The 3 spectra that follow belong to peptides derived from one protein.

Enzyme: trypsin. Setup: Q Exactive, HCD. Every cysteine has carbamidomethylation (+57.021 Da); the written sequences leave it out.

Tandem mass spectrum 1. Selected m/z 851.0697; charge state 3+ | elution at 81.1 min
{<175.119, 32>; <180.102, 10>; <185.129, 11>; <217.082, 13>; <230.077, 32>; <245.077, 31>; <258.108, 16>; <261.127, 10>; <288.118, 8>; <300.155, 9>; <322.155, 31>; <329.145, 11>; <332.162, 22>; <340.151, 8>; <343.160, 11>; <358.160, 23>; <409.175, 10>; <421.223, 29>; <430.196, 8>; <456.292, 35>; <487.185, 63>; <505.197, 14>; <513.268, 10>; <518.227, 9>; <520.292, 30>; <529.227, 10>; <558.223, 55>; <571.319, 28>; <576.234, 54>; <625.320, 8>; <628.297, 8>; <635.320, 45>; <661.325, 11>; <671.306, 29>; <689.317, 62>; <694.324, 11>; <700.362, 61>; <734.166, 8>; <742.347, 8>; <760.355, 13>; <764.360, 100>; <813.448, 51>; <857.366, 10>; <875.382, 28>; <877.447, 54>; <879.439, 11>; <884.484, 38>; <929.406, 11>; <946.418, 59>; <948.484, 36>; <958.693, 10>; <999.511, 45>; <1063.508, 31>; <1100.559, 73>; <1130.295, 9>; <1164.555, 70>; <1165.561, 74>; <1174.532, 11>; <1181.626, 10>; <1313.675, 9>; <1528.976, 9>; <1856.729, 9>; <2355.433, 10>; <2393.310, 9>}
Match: EDIM(+15.99)ALADAIDNVTDAIEDVVM(+15.99)R (near certain, 99%)
Fragment assignments: 175.119 is y1, 185.129 is AL internal, 217.082 is a2, 230.077 is DN internal, 245.077 is b2, 258.108 is ADA internal, 261.127 is IM(+15.99) internal, 288.118 is TDA internal, 300.155 is LAD internal, 322.155 is y2, 329.145 is DNV internal, 332.162 is IM(+15.99)A internal, 340.151 is b3-H2O, 343.160 is IDN internal, 358.160 is b3, 421.223 is y3, 430.196 is DNVT internal, 456.292 is y4-CH4SO, 487.185 is b4-H2O, 505.197 is b4, 520.292 is y4, 558.223 is b5-H2O, 571.319 is y5-CH4SO, 576.234 is b5, 625.320 is b6-CH4SO, 635.320 is y5, 661.325 is a6, 671.306 is b6-H2O, 689.317 is b6, 700.362 is y6-CH4SO, 742.347 is b7-H2O, 760.355 is b7, 764.360 is y6, 813.448 is y7-CH4SO, 857.366 is b8-H2O, 875.382 is b8, 877.447 is y7, 884.484 is y8-CH4SO, 946.418 is b9, 948.484 is y8, 999.511 is y9-CH4SO, 1063.508 is y9, 1100.559 is y10-CH4SO, 1164.555 is y10, 1165.561 is y10 M+1, 1174.532 is b11, 1313.675 is y12-CH4SO

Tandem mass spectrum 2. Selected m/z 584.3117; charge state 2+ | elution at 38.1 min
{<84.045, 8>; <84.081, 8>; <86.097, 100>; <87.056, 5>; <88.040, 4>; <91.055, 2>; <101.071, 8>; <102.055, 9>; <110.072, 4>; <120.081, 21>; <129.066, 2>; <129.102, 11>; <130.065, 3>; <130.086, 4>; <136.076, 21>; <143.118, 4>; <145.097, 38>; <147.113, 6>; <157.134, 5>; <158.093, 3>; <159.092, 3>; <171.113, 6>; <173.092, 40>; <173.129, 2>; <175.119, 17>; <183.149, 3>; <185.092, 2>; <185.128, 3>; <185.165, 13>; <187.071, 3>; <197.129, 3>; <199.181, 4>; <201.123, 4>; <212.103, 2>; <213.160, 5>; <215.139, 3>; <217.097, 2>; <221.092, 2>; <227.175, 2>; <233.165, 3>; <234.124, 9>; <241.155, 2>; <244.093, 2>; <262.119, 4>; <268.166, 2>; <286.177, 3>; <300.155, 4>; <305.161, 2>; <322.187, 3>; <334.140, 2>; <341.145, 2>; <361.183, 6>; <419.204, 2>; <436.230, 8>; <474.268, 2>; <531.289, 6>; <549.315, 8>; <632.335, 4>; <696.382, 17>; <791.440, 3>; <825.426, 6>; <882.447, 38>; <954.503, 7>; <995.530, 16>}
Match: TALGEFINFR (near certain, 99%)
Fragment assignments: 84.045 is E-H2O immonium, 86.097 is L/I immonium, 87.056 is N immonium, 102.055 is E immonium, 120.081 is F immonium, 143.118 is LG-CO internal, 145.097 is a2, 157.134 is AL-CO internal, 158.093 is y1-NH3, 171.113 is LG internal, 173.092 is b2, 175.119 is y1, 185.128 is AL internal, 187.071 is GE internal, 234.124 is NF-CO internal, 262.119 is NF internal, 268.166 is b3-H2O, 286.177 is b3, 300.155 is LGE internal, 305.161 is y2-NH3, 322.187 is y2, 334.140 is GEF internal, 419.204 is y3-NH3, 436.230 is y3, 549.315 is y4, 696.382 is y5, 825.426 is y6, 882.447 is y7, 995.530 is y8

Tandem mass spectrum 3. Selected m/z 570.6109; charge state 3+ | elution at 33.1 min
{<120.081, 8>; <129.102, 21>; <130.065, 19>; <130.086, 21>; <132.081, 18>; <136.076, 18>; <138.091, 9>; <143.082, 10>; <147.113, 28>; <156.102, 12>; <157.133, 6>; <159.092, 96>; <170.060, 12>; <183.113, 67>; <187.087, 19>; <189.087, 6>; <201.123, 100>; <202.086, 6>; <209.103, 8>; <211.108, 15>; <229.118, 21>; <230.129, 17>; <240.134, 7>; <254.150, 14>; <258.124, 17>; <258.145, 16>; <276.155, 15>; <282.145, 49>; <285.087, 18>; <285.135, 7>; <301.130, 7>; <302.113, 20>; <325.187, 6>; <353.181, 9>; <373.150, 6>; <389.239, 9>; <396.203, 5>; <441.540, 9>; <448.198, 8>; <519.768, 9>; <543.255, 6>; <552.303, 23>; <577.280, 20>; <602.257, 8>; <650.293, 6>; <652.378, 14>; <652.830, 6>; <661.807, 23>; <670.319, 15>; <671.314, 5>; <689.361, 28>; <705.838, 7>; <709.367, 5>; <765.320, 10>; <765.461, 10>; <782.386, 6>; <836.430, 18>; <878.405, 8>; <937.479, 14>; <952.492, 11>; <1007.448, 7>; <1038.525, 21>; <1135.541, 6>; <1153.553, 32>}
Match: EVAAWDTTFHYLEK (near certain, 99%)
Fragment assignments: 120.081 is F immonium, 129.102 is y1-H2O, 130.086 is y1-NH3, 136.076 is Y immonium, 143.082 is AA internal, 147.113 is y1, 159.092 is W immonium, 201.123 is a2, 211.108 is b2-H2O, 229.118 is b2, 230.129 is AW-CO internal, 258.124 is AW internal, 258.145 is y2-H2O, 276.155 is y2, 282.145 is b3-H2O, 285.135 is FH internal, 301.130 is HY internal, 302.113 is WD internal, 353.181 is b4-H2O, 373.150 is AWD internal, 389.239 is y3, 448.198 is FHY internal, 519.768 is y8++, 543.255 is HYLE internal, 552.303 is y4, 577.280 is y9++, 661.807 is y10-NH3++, 670.319 is y10++, 689.361 is y5, 705.838 is y11++, 836.430 is y6, 937.479 is y7, 1038.525 is y8, 1135.541 is y9-H2O, 1153.553 is y9

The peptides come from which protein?
Phosphate transport regulator (Cthe_3001, A3DJR8, Acetivibrio thermocellus).

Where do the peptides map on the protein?
EDIMALADAIDNVTDAIEDVVMR (75-97), TALGEFINFR (126-135), EVAAWDTTFHYLEK (174-187).

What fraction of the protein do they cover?
They account for 47 of the protein's 207 residues (23%).